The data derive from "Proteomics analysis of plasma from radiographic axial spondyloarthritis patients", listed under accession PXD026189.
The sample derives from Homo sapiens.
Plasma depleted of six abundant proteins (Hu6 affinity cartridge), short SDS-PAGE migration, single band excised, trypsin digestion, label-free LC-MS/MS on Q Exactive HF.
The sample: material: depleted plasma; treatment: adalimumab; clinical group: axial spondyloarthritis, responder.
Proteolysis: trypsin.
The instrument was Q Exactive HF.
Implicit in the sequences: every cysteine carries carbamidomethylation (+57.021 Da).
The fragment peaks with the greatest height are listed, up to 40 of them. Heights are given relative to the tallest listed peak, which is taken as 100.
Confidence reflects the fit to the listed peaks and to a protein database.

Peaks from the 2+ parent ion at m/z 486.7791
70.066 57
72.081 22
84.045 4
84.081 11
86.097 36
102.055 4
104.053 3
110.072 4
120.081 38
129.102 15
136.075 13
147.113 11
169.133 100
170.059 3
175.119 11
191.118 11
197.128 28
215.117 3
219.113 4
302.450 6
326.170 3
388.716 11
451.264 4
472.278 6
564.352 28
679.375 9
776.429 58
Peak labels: {"y1+ +R": 175.119, "y3+ +YL": 451.264, "y4+ +I": 564.352, "y5+ +D": 679.375, "y6+ +P": 776.429, "y6++": 388.716, "b2+ +PV": 197.128, "a2+": 169.133, "internal PDI": 326.170, "immonium P": 70.066, "immonium V": 72.081, "immonium L/I": 86.097, "immonium Y": 136.075}
Sequence: PVPDIYLR
Assignment confidence: secure
Mods: none; Precursor error: -0.4 ppm; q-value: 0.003; Protein match: Apolipoprotein B-100 (APOB, P04114); Position in protein: 2687-2694; Taxon: Homo sapiens; Measured neutral mass: 971.544 Da; Termini: one end was not made by the enzyme; Residues the ladder does not order: P1-V2, Y6-L7